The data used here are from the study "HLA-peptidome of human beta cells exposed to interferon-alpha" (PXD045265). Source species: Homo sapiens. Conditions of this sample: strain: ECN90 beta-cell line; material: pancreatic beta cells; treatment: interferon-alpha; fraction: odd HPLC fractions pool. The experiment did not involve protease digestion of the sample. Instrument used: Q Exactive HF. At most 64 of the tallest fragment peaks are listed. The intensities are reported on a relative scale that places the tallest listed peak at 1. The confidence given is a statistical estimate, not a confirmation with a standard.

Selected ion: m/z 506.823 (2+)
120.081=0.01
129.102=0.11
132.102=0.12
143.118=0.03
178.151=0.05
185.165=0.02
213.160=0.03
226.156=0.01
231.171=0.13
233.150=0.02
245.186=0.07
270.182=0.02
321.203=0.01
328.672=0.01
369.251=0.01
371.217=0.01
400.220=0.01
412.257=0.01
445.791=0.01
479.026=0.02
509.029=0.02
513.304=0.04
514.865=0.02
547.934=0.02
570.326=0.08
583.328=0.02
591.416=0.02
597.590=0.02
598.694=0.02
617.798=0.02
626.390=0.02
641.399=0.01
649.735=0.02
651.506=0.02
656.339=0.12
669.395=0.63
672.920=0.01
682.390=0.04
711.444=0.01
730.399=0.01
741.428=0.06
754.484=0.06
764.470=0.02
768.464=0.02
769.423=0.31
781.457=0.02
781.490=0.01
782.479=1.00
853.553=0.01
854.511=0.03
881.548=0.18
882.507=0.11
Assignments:
132.102	y1
231.171	y2
400.220	b4
513.304	b5
570.326	b6
669.395	b7
782.479	b8
881.548	b9
213.160	y2-H2O
764.470	b8-H2O
641.399	a7
754.484	a8
853.553	a9
270.182	int IGV
369.251	int GVLV
Potential peptides: {"KEAAIGVLVL": "very high, 99%"}
Calculated mass: 1011.6328 Da; Matched intensity: 64%; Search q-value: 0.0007; Protein's organism: Homo sapiens; Precursor neutral mass: 1011.631 Da